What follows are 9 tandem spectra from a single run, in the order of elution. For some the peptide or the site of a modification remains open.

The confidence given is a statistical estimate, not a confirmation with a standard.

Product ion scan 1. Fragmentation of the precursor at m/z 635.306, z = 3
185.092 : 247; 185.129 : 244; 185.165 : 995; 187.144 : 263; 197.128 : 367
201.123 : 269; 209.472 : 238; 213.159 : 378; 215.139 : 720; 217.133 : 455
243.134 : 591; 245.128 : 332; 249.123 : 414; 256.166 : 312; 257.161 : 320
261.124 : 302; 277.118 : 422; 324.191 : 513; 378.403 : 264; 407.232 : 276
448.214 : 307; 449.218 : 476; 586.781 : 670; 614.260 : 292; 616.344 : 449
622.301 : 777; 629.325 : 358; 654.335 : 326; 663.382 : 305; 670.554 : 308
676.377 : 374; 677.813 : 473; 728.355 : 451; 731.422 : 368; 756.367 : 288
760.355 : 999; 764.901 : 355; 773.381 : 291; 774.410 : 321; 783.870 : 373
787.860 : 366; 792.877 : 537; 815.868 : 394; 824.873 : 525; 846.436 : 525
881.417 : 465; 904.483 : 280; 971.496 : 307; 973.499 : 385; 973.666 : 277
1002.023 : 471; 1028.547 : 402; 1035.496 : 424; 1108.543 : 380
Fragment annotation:
* 760.355 = y13^2
* 622.301 = y11^2
* 586.781 = y10^2
* 792.877 = y14-CH4SO^2
* 824.873 = y14^2
* 677.813 = y12-H2O^2
* 881.417 = y15^2
* 728.355 = y13-CH4SO^2
* 1035.496 = y9
* 815.868 = y14-H2O^2
* 256.166 = b3
* 971.496 = y9-CH4SO
Best candidate: AALEFEAHLM(ox)EHGFGTK, probability 90%

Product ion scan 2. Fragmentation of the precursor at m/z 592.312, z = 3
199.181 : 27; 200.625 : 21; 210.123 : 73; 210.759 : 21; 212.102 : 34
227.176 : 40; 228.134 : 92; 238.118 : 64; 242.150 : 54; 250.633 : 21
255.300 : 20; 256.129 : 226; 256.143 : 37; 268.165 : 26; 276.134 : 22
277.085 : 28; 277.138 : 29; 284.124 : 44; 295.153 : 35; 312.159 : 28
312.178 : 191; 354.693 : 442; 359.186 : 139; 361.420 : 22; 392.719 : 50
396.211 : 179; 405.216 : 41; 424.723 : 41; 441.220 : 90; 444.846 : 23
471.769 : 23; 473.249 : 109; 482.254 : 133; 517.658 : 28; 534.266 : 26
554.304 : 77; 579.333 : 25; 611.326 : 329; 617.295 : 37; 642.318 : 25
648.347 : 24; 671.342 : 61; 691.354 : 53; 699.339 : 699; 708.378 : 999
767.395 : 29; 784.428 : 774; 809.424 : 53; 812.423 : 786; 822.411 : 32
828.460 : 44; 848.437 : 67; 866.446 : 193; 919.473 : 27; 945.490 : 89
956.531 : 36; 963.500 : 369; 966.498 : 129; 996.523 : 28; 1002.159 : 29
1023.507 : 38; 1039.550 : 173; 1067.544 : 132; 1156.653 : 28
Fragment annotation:
* 812.423 = y7-H2O
* 699.339 = y6-H2O
* 359.186 = y6^2
* 945.490 = b9
* 238.118 = b3-CH4SO
* 1156.653 = y10
Best candidate: M(ox)GPVFANVILADEINR, probability 60% / another sequence or form, probability 40%

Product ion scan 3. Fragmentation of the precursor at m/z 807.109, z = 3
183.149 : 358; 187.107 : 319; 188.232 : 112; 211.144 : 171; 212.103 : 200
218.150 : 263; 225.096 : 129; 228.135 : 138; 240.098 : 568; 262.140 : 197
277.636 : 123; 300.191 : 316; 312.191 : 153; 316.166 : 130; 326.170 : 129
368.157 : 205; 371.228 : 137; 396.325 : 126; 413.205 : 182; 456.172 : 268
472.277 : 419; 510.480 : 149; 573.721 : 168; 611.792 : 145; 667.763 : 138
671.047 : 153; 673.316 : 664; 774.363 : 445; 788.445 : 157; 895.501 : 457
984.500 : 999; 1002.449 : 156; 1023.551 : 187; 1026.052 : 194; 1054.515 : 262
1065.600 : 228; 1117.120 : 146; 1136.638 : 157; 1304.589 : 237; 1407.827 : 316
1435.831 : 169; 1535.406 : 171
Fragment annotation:
* 984.500 = y10
* 673.316 = y7
* 774.363 = y8
* 187.107 = b2
* 300.191 = b3
* 1407.827 = a13
* 456.172 = internal-PEGGD
* 218.150 = y2
* 1435.831 = b13
* 312.191 = internal-PIT
* 1117.120 = y21^2
* 371.228 = b4
Best candidate: SVLAPNLRTEQLLPITPEGGDAK, probability 90%

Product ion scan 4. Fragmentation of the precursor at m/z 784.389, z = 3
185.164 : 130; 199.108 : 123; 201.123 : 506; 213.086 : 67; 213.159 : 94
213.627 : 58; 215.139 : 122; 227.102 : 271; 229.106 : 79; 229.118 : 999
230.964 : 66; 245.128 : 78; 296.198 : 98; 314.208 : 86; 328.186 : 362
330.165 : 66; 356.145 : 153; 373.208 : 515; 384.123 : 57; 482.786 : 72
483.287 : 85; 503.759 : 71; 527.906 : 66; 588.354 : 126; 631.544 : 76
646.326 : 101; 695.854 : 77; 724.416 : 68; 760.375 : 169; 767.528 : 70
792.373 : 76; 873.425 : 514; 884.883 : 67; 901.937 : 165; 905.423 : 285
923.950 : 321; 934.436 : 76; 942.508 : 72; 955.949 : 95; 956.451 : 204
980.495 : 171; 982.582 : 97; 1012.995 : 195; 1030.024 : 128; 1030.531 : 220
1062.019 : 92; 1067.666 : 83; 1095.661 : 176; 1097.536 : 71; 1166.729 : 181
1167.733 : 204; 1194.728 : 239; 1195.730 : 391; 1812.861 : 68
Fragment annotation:
* 229.118 = b2
* 873.425 = y16-CH4SO^2
* 201.123 = a2
* 328.186 = b3
* 923.950 = y17-CH4SO^2
* 905.423 = y16^2
* 1030.531 = y19-CH4SO^2 isotope
* 956.451 = y17^2 isotope
* 760.375 = y14-CH4SO^2
* 356.145 = internal-PEE
* 1030.024 = y19-CH4SO^2
* 588.354 = y5
* 646.326 = y12^2
* 296.198 = internal-VIT-H2O
* 955.949 = y17^2
* 1062.019 = y19^2
* 314.208 = internal-VIT
* 792.373 = y14^2
* 942.508 = y9-CH4SO
* 503.759 = y9^2
Best candidate: VEVITPEEYLGDVM(ox)GDLSGRR, probability 90%

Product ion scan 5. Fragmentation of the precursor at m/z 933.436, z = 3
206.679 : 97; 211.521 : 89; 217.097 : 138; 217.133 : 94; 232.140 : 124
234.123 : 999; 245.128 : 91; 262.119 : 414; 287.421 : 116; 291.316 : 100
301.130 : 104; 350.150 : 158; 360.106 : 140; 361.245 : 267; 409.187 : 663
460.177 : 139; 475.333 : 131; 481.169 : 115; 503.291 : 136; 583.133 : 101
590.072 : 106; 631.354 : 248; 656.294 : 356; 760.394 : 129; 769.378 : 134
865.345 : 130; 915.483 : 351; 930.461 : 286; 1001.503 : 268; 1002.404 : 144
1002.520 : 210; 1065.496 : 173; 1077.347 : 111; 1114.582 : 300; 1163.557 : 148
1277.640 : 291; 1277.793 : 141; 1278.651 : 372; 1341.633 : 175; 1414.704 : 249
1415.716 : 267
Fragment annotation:
* 234.123 = a2
* 409.187 = b3
* 262.119 = b2
* 1278.651 = y13-CH4SO isotope
* 1114.582 = y12-CH4SO
* 1277.640 = y13-CH4SO
* 930.461 = y10-CH4SO
* 1001.503 = y11-CH4SO
* 1415.716 = y14-CH4SO isotope
* 1414.704 = y14-CH4SO
* 631.354 = y7
* 1065.496 = y11
* 503.291 = y5
* 760.394 = y8
* 232.140 = y2
Best candidate: NFFLAGDYTYQHYLASM(ox)EGAALSGR, probability 90%

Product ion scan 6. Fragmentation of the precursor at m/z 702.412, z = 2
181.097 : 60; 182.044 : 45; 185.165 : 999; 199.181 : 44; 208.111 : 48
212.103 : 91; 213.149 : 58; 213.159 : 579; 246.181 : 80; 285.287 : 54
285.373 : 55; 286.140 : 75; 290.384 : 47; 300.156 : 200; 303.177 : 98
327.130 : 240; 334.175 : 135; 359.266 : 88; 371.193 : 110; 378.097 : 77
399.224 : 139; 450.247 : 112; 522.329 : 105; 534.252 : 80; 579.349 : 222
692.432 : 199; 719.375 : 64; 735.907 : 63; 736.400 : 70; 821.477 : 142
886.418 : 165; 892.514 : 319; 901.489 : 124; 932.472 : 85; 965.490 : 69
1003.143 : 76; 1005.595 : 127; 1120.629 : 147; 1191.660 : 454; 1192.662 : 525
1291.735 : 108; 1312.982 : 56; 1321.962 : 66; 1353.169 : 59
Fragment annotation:
* 185.165 = a2
* 213.159 = b2
* 1192.662 = y11 isotope
* 1191.660 = y11
* 892.514 = y8
* 579.349 = y5
* 300.156 = internal-ADL
* 692.432 = y6
* 1120.629 = y10
* 821.477 = y7
* 399.224 = b4
* 334.175 = internal-LGY
* 1005.595 = y9
* 371.193 = internal-ADLA
* 522.329 = y4
* 359.266 = y3
* 246.181 = y2
* 286.140 = internal-VAD
Best candidate: IVADLAELGYLVK, probability 99%

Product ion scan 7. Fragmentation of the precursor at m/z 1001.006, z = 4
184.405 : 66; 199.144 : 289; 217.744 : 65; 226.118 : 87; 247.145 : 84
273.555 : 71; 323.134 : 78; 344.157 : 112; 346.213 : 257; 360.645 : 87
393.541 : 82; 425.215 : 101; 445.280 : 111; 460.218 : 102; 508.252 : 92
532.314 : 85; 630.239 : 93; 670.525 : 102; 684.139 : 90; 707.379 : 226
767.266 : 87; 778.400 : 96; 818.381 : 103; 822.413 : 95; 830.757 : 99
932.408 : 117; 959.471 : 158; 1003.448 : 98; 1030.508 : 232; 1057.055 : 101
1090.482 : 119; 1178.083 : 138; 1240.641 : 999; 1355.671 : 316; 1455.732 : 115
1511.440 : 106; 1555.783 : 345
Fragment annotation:
* 1240.641 = y11
* 1555.783 = y14
* 1355.671 = y12
* 199.144 = b2
* 346.213 = b3
* 1030.508 = y9
* 707.379 = y6
* 959.471 = y8
* 344.157 = internal-GGQT
* 445.280 = b4
* 460.218 = internal-SPQF
* 778.400 = y14^2
* 822.413 = y7
* 226.118 = internal-PQ
* 532.314 = b5
* 247.145 = internal-VF
Best candidate: VVFVSPQFSSAQADAIAGDIGGQTVTVDPLAHDYAANLR, probability 90%

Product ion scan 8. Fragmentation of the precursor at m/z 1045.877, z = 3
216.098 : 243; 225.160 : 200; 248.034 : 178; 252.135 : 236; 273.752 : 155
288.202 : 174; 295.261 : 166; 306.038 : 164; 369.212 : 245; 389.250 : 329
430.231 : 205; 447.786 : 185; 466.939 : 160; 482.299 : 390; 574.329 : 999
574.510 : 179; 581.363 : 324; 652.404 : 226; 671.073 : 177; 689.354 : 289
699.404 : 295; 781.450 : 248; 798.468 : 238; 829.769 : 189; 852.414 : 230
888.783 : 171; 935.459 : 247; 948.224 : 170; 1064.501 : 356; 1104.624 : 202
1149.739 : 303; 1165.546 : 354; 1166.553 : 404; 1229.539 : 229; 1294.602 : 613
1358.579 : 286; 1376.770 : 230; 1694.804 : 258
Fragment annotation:
* 574.329 = y5
* 1166.553 = y10-CH4SO isotope
* 482.299 = internal-PATVL
* 1064.501 = y9-CH4SO
* 1165.546 = y10-CH4SO
* 389.250 = y3
* 581.363 = internal-PATVLV
* 699.404 = b7
* 689.354 = y6
* 1358.579 = y11
* 781.450 = b8-NH3
* 935.459 = y8-CH4SO
* 369.212 = internal-VPAT
* 798.468 = b8
* 852.414 = y7
* 1229.539 = y10
* 430.231 = internal-TTNI
* 288.202 = y2
Best candidate: VAVTTNIVPATVLVASQLETEM(ox)YDGQTLR, probability 90%

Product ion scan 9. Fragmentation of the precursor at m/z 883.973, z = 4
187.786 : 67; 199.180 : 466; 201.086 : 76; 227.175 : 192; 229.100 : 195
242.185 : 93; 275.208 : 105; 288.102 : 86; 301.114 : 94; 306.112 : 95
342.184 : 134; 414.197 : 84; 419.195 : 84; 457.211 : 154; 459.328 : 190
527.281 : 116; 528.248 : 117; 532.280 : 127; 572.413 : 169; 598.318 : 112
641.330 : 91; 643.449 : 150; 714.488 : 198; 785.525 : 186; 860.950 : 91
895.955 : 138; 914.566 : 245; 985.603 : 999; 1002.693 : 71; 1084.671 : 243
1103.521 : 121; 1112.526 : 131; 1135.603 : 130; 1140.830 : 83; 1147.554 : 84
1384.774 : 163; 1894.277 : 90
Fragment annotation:
* 985.603 = y10
* 199.180 = a2
* 914.566 = y9
* 1084.671 = y11
* 714.488 = y7
* 229.100 = internal-PM
* 227.175 = b2
* 459.328 = y4
* 785.525 = y8
* 572.413 = y5
* 1384.774 = y14
* 457.211 = internal-PMID
* 643.449 = y6
* 895.955 = b17^2
* 342.184 = internal-PMI
* 532.280 = b5
* 528.248 = internal-PMIDA
* 275.208 = y2
* 306.112 = internal-GTM(ox)
* 301.114 = internal-ADN
* 242.185 = internal-LK
* 641.330 = internal-PMIDAL
* 288.102 = internal-GTM(ox)-H2O
* 419.195 = internal-LGTM(ox)
* 201.086 = internal-AE
Best candidate: ILGTM(ox)LGGYNVKPMIDALSSADNAVAEAAALALKK, probability 90%

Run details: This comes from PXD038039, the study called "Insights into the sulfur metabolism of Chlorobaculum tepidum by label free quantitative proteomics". organism=Chlorobaculum tepidum TLS. Conditions of this sample: material: whole cell lysate; time: 40 hours post incubation. Digestion protease: trypsin. Fragmentation by HCD.